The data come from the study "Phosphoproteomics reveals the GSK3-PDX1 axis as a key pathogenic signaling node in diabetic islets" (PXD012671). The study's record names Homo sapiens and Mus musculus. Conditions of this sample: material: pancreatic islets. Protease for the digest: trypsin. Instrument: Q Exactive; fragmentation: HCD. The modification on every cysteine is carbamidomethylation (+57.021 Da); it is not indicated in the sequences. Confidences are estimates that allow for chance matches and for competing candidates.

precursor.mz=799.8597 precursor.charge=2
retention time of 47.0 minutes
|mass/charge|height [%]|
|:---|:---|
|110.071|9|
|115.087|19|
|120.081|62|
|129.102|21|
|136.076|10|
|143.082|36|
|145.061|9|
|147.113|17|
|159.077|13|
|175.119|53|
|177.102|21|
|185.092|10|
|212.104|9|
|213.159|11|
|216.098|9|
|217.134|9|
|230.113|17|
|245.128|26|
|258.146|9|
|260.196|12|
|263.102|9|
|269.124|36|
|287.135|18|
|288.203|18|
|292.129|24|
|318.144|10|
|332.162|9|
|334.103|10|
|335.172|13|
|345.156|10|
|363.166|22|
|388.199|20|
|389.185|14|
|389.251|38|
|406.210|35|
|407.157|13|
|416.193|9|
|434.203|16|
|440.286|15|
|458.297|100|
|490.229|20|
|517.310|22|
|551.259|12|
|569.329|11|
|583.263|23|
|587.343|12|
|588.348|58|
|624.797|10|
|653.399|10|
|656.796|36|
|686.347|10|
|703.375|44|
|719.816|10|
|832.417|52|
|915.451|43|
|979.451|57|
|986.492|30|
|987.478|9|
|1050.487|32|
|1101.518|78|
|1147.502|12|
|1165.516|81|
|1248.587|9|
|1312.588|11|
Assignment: AASGFN(deam)AM(ox)EDAQTLR [high]
Mods: deamidation on N6 and oxidation on M8; Monoisotopic mass: 1597.7042 Da; Matched intensity: 74%; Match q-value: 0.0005; Source protein: Annexin A4 (ANXA4, P09525); Species: Homo sapiens
Ion assignments: 115.087 a2+, 120.081 immonium F, 143.082 b2+, 145.061 int. SG, 159.077 int. AS, 175.119 y1+, 212.104 b3-H2O+, 216.098 int. ASG, 230.113 b3+, 263.102 int. FN(deam), 269.124 b4-H2O+, 287.135 b4+, 288.203 y2+, 292.129 int. SGF, 363.166 int. ASGF, 389.251 y3+, 406.210 a5+, 407.157 int. SGFN(deam), 416.193 b5-H2O+, 434.203 b5+, 490.229 y8++, 517.310 y4+, 551.259 y10-CH4SO++, 583.263 y10++, 588.348 y5+, 624.797 y11-CH4SO++, 656.796 y11++, 686.347 y6-NH3+, 703.375 y6+, 719.816 y13-H2O++, 832.417 y7+, 915.451 y8-CH4SO+, 979.451 y8+, 986.492 y9-CH4SO+, 1050.487 y9+, 1101.518 y10-CH4SO+, 1147.502 y10-H2O+, 1165.516 y10+, 1248.587 y11-CH4SO+, 1312.588 y11+